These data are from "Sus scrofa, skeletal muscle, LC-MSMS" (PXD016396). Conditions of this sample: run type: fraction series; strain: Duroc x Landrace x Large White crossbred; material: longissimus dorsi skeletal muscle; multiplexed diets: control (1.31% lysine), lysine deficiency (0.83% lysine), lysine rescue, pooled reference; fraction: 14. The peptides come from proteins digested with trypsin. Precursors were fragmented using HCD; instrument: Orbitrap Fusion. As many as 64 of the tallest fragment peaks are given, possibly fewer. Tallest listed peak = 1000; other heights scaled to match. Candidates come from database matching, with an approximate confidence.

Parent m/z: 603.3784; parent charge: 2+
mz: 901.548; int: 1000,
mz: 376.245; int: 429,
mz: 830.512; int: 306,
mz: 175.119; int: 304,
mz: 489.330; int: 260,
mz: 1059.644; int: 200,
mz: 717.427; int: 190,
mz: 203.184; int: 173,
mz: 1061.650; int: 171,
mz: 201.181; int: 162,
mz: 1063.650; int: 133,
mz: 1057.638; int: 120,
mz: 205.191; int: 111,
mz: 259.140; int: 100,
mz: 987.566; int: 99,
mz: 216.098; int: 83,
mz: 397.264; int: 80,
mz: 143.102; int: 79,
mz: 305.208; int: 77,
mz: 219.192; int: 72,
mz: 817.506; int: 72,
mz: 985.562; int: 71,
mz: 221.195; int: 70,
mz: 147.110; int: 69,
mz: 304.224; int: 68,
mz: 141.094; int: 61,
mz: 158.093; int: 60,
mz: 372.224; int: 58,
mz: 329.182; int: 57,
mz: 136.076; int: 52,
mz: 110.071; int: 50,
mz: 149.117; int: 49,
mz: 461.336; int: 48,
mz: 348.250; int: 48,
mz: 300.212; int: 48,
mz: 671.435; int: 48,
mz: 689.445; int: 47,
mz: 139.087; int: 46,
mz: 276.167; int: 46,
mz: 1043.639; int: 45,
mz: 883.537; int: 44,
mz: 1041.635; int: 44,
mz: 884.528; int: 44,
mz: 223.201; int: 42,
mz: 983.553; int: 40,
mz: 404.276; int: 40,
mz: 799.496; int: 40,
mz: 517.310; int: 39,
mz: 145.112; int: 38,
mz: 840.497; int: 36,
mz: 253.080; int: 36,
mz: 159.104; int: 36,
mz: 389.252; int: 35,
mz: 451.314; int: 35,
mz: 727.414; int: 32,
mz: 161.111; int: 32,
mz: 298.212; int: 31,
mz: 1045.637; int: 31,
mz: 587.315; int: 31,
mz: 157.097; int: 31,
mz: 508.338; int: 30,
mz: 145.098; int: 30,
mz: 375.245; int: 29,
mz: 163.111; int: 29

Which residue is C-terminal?
Arginine, symbol R.

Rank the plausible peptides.
[iTRAQ8plex]-ALISQLTR 99%

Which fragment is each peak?
376.25 -> b1 | 830.51 -> y7 | 175.12 -> y1 | 489.33 -> b2 | 717.43 -> y6 | 259.14 -> y2-17 | 817.51 -> b5 | 158.09 -> y1-17 | 372.22 -> y3-17 | 329.18 -> int(ISQ) | 461.34 -> a2 | 348.25 -> a1 | 671.44 -> b4-18 | 689.45 -> b4 | 276.17 -> y2 | 799.50 -> b5-18 | 517.31 -> y4 | 389.25 -> y3 | 587.32 -> y5-17